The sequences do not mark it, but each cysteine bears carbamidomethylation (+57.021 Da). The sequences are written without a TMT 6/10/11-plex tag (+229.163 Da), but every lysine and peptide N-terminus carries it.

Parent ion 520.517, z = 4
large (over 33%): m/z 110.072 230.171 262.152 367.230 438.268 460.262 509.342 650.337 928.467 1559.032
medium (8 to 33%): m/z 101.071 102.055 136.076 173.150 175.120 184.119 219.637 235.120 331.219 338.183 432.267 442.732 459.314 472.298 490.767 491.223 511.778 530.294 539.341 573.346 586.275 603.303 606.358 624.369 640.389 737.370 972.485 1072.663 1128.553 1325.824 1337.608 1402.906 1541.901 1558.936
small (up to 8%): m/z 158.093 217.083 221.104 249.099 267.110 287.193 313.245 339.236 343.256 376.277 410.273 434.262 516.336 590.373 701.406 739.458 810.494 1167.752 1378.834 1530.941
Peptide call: TELQSPEHPLDQHYR
How sure: 0.99
Modified residues: only the fixed ones
Calculated mass: 2078.0384 Da
Backbone bonds with an ion: 8 of 14
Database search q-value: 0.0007
From protein: Poly [ADP-ribose] polymerase 2 (PARP2, Q9UGN5)
Location: 349-363
Neutral mass: 2078.039 Da
Order not fixed by the main ion series: S5-H8, P9-D11, Q12-H13
Annotated peaks: 101.071 imm Q, 102.055 imm E, 110.072 imm H, 136.076 imm Y, 158.093 y1-17, 175.120 y1, 230.171 whole tag, 331.219 b1, 338.183 y2, 432.267 a2, 460.262 b2, 573.346 b3, 586.275 y4-17, 603.303 y4, 701.406 b4, 928.467 y7

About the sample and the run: Species of origin: Homo sapiens. Recorded for this sample: strain: iPSC line with NKX2-1 GFP and SFTPC tdTomato reporters; material: iPSC-derived alveolar epithelial type 2 cells; genotype: doxycycline-inducible KRAS G12D in AAVS1; extract: whole proteome; tmt mix: doxycycline vs vehicle. Protease used: trypsin. Instrument used: Q Exactive HF-X. These are deconvoluted peaks, so an ion of higher charge, the precursor included, can appear at its 1+ m/z.